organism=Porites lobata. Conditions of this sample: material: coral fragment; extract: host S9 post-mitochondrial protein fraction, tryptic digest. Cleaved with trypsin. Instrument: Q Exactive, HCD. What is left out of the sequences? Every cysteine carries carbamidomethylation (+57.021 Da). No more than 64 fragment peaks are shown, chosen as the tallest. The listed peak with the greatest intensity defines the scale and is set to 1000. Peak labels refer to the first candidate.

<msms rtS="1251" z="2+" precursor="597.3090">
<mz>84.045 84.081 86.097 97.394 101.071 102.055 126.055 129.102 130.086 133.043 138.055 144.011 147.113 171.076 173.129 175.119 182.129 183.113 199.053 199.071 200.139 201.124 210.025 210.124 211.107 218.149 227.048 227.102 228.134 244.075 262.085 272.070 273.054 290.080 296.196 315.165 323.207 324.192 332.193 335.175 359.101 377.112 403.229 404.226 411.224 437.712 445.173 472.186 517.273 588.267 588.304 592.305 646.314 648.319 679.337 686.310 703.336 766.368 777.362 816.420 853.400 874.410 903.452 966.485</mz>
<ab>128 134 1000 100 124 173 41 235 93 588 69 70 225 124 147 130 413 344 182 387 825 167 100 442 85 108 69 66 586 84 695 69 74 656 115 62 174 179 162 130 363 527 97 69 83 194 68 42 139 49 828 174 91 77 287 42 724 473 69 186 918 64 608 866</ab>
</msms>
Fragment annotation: {"84.05": "imm(Q-NH3)", "86.10": "imm(L/I)", "101.07": "a1", "173.13": "IS-CO internal", "175.12": "y1", "183.11": "IS-H2O internal", "200.14": "a2", "201.12": "IS internal", "210.12": "b2-H2O", "211.11": "b2-NH3", "228.13": "b2", "323.21": "b3-H2O", "324.19": "b3-NH3", "404.23": "y3", "411.22": "b4-NH3", "588.30": "parent-H2O++", "592.31": "y5", "679.34": "y6", "766.37": "y7", "853.40": "y8", "874.41": "b9-NH3", "966.49": "y9"}
ID: QVISSSSTTQR
Match confidence: 99%
Other candidates: none
Chemical formula: C47H84N16O20
Calculated monoisotopic mass: 1192.6048 Da
Mass error: -1.1 ppm
Share of listed intensity explained: 49%
Bonds covered: 7 of 10
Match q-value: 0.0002
Protein: Lethal giant larvae (PLOB_00004736, A0ABN8NB81)
Location: 1108-1118
Order not fixed by the main ion series: Q1-V2, S7-T8, T9-Q10